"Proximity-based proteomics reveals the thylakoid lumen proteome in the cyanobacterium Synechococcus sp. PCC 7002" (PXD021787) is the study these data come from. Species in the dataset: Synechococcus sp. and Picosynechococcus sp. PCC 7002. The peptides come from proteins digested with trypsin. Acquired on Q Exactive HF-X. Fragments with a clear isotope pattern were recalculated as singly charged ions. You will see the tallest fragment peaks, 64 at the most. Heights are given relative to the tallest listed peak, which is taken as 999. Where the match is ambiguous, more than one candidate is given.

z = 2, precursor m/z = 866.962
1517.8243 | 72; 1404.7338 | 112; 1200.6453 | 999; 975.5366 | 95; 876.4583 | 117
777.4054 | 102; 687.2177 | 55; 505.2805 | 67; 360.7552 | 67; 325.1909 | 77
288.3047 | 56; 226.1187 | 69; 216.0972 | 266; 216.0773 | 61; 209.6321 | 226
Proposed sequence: SQLGFPQVVW(+3.99)QNAVR (very low)
Neutral mass: 1731.909 Da
Annotated peaks: 216.0972 b2, 226.1187 PQ internal, 777.4054 y6, 876.4583 y7, 975.5366 y8, 1200.6453 y10, 1404.7338 y12, 1517.8243 y13